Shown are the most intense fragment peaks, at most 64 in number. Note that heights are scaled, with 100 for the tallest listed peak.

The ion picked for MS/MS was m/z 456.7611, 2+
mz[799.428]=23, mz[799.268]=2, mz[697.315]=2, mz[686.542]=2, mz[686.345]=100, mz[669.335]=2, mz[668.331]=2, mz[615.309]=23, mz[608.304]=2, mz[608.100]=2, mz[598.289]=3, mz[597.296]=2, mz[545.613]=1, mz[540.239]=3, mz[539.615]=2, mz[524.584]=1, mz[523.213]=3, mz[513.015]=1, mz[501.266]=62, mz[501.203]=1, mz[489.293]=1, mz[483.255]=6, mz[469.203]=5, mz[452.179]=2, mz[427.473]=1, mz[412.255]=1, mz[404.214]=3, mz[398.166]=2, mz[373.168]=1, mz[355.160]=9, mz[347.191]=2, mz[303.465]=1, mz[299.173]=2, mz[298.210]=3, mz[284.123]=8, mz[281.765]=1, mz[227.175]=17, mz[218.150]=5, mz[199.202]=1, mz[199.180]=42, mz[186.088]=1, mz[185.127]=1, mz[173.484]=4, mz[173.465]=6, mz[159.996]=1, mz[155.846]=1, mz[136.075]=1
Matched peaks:
int. LA 185.13
int. AN 186.09
a2 199.18
y2 218.15
b2 227.18
int. PGE 284.12
b3 298.21
int. LAN 299.17
y3 347.19
int. PGEA 355.16
int. NPGE 398.17
y4 404.21
b4 412.26
y5-H2O 483.26
y5 501.27
y6-H2O 597.30
y6 615.31
y7-H2O 668.33
y7 686.35
y8 799.43
Shortlist:
* LLANPGEAK: secure
Modifications: none; Theoretical neutral mass: 911.5076 Da; Error: +0.0 ppm; Bonds covered: 7 of 8; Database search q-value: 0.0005; Protein's organism: Schizosaccharomyces japonicus; Observed mass: 911.508 Da; Order not shown by the fragments: A8-K9

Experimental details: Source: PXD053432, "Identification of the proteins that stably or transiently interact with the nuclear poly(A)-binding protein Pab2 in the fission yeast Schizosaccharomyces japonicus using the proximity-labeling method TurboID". The sample analysed here came from Schizosaccharomyces japonicus. Sample conditions: material: vegetative cells; genotype: parental strain (untagged); treatment: no bait (parental control); extract: streptavidin enrichment of biotinylated proteins. The proteins underwent trypsin digestion. Measured on Orbitrap Fusion (HCD).